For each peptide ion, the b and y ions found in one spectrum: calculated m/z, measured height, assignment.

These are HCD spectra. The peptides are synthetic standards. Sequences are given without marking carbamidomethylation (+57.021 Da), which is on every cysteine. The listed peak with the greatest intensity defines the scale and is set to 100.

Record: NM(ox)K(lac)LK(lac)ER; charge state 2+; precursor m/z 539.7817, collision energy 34
175.119	23	y1
262.086	29	b2
304.162	23	y2
309.184	1	y4²⁺
409.243	4	y5²⁺
462.202	12	b3
482.760	7	y6²⁺
504.278	60	y3
575.286	3	b4
617.362	93	y4
817.478	100	y5
964.513	3	y6

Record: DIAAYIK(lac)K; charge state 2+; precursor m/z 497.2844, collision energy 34
147.113	20	y1
229.118	71	b2
300.155	23	b3
347.229	100	y2
371.193	3	b4
460.313	33	y3
623.376	36	y4
694.413	38	y5
765.451	80	y6

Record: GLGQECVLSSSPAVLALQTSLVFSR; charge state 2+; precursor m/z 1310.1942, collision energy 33
171.113	16	b2
175.119	27	y1
228.134	8	b3
262.151	22	y2
409.219	38	y3
485.235	18	b5
645.266	12	b6
708.404	28	y6
744.334	17	b7
809.452	33	y7
937.510	33	y8
938.531	23	y18²⁺
1050.594	44	y9
1121.631	37	y10
1234.715	49	y11
1333.784	16	y12
1501.874	100	y14
1588.906	39	y15
1675.938	45	y16
1762.970	48	y17
1876.054	29	y18

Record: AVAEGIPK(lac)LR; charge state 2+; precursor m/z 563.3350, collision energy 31
171.113	42	b2
175.119	17	y1
242.150	19	b3
288.203	2	y2
349.732	1	y5²⁺
371.193	6	b4
428.214	5	b5
478.282	3	y8²⁺
488.319	5	y3
541.298	4	b6
585.372	100	y4
638.351	1	b7
698.456	4	y5
755.477	34	y6
884.520	16	y7
951.551	1	b9
955.557	40	y8

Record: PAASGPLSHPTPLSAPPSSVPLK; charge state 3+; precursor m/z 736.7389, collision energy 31
147.113	33	y1
169.097	100	b2
240.134	49	b3
260.197	9	y2
327.166	30	b4
357.250	84	y3
364.221	3	y7²⁺
384.188	18	b5
409.711	20	b9²⁺
412.747	34	y8²⁺
456.318	4	y4
508.762	25	b11²⁺
543.350	1	y5
548.324	2	y11²⁺
594.325	7	b7
596.850	3	y12²⁺
613.830	8	b13²⁺
657.346	7	b14²⁺
681.357	19	b8
692.865	10	b15²⁺
727.435	17	y7
741.391	6	b16²⁺
764.430	6	y15²⁺
807.946	5	y16²⁺
818.416	23	b9
824.488	85	y8
833.433	9	b18²⁺
876.949	2	b19²⁺
895.525	13	y9
913.015	6	y18²⁺
915.468	14	b10
941.525	22	y19²⁺
982.557	18	y10
985.041	16	y20²⁺
1016.516	24	b11
1020.560	19	y21²⁺
1056.078	13	y22²⁺
1192.694	46	y12
1226.653	1	b13
1293.741	1	y13
1384.722	2	b15
1390.794	12	y14
1665.859	6	b18
1752.891	1	b19

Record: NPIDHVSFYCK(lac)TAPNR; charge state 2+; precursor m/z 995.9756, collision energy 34
175.119	100	y1
212.103	56	b2
325.187	80	b3
386.215	61	y3
440.214	51	b4
457.252	70	y4
558.299	34	y5
577.273	98	b5
676.341	62	b6
758.416	29	y6
763.373	25	b7
1073.505	20	b9

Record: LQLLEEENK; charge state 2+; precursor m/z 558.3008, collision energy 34
147.113	8	y1
242.150	91	b2
261.156	31	y2
355.234	17	b3
381.187	2	y6²⁺
390.198	13	y3
468.318	1	b4
519.241	24	y4
648.284	33	y5
761.368	51	y6
874.452	100	y7
1002.510	5	y8

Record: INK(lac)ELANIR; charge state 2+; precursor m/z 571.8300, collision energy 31
175.119	53	y1
228.134	27	b2
288.203	12	y2
402.246	23	y3
428.250	39	b3
458.267	28	y7²⁺
473.283	53	y4
515.288	18	y8²⁺
557.293	16	b4
586.367	75	y5
670.377	1	b5
715.410	100	y6
741.414	3	b6
855.457	1	b7
915.526	77	y7
1029.569	24	y8

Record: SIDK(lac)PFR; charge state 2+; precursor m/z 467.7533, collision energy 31
175.119	19	y1
201.123	23	b2
310.182	2	y4²⁺
316.150	8	b3
322.187	4	y2
367.695	3	y5²⁺
419.240	45	y3
424.237	2	y6²⁺
516.266	1	b4
613.319	1	b5
619.356	33	y4
734.383	100	y5
760.388	1	b6
847.467	1	y6

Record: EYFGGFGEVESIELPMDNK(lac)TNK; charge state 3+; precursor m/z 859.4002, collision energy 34
147.113	7	y1
181.605	11	y3²⁺
261.156	5	y2
293.113	9	b2
362.203	6	y3
440.182	2	b3
510.245	34	y8²⁺
562.320	3	y4
676.362	15	y5
701.293	6	b6
758.314	3	b7
791.389	17	y6
887.357	9	b8
922.430	15	y7
986.425	8	b9
1019.483	100	y8
1115.468	3	b10
1132.567	12	y9
1202.500	3	b11
1261.609	13	y10
1374.693	7	y11
1444.627	2	b13

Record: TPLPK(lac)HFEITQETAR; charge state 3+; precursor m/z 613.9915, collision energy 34
175.119	52	y1
199.108	43	b2
246.156	28	y2
312.192	16	b3
347.204	15	y3
353.180	4	y6²⁺
373.713	6	b6²⁺
409.245	2	b4
447.248	6	b7²⁺
476.246	27	y4
511.769	13	b8²⁺
604.305	34	y5
609.361	2	b5
616.307	32	y10²⁺
705.353	76	y6
716.365	24	y11²⁺
746.420	9	b6
764.891	100	y12²⁺
818.437	42	y7
821.433	28	y13²⁺
869.960	5	y14²⁺
893.488	2	b7
947.479	52	y8
1022.531	8	b8
1094.548	62	y9
1135.615	2	b9
1231.607	48	y10
1431.723	6	y11